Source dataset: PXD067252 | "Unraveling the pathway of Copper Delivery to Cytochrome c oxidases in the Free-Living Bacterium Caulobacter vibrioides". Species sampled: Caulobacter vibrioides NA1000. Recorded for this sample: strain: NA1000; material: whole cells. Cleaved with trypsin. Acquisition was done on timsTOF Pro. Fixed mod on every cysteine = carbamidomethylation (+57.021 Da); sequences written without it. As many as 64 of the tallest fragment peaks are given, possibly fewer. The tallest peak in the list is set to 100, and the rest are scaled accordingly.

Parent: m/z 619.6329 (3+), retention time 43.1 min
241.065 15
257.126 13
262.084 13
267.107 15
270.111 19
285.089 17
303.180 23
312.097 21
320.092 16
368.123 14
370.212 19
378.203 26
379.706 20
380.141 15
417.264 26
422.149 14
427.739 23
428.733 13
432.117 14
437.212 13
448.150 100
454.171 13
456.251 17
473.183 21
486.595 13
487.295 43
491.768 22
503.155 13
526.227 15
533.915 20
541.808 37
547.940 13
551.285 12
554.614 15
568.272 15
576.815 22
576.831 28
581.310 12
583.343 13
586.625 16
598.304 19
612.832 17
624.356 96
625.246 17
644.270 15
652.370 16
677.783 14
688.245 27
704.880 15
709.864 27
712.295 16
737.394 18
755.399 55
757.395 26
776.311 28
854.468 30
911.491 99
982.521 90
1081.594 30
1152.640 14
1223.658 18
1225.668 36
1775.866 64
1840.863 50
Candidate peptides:
1. WDM[Oxidation]GGAAAVAGVMHALAGR (99%)
Formula: C79H125N25O23S2 | Precursor mass error: -2.8 ppm | Bonds covered: 11 of 18 | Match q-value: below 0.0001 | Protein match: Probable cytosol aminopeptidase (pepA, Q9A7M9) | Taxon: Caulobacter vibrioides
Matched peaks:
257.126: int GGAA
262.084: int M[Oxidation]GG
303.180: y(3)
320.092: int DM[Oxidation]G
378.203: y(7)^2+
427.739: y(8)^2+
456.251: y(9)^2+
487.295: y(5)
491.768: y(10)^2+
576.815: y(12)^2+
598.304: precursor-CH4SO^3+
624.356: y(6)
704.880: y(16)^2+
755.399: y(7)
776.311: b(8)
854.468: y(8)
911.491: y(9)
982.521: y(10)
1081.594: y(11)
1152.640: y(12)
1223.658: y(13)